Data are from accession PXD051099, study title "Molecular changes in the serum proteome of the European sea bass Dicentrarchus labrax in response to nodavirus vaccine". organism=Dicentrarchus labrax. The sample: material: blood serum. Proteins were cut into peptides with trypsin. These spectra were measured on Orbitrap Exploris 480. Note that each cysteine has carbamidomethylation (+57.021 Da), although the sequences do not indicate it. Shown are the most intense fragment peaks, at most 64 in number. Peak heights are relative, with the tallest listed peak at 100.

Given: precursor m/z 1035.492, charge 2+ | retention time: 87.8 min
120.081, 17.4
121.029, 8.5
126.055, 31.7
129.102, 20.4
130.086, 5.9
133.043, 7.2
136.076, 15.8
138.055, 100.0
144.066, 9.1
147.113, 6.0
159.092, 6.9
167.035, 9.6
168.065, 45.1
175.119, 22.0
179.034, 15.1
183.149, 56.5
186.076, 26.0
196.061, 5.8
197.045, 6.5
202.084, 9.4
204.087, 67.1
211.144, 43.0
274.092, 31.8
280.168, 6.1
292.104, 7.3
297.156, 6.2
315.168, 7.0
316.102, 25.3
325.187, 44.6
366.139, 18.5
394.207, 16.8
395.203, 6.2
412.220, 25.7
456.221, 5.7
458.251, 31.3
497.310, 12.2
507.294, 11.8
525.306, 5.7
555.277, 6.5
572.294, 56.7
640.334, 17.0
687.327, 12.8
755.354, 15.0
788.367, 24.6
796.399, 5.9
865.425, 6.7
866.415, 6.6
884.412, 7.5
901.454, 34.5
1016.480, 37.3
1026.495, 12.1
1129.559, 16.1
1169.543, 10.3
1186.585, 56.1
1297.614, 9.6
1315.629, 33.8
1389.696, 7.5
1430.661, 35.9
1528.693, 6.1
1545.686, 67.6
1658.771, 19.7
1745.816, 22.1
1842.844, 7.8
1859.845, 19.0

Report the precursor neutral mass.
(m/z − 1.00728) × 2 = 2068.969 Da.

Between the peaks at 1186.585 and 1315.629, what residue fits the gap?
They sit 129.044 apart, and that matches glutamate (E) (residue mass 129.043).

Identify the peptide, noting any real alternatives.
PLNSLDDEGLDLTDNPWR
Confidence: secure, 99%

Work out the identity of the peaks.
159.09 imm. W
175.12 y1
183.15 a2
202.08 internal-NS
211.14 b2
297.16 internal-LNS-H2O
315.17 internal-LNS
325.19 b3
394.21 b4-H2O
412.22 b4
458.25 y3
497.31 a5
507.29 b5-H2O
525.31 b5
572.29 y4
640.33 b6
687.33 y5
755.35 b7
788.37 y6
901.45 y7
1016.48 y8
1026.50 parent-H2O 2+
1129.56 y9
1169.54 b11
1186.59 y10
1297.61 y11-H2O
1315.63 y11
1430.66 y12
1545.69 y13
1658.77 y14
1745.82 y15
1859.85 y16

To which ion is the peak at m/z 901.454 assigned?
At m/z 901.454: y7, corresponding to the last 7 residues (LTDNPWR), charge 1+.

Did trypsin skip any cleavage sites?
No, none.

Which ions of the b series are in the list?
b2, b3, b4, b5, b6, b7 and b11.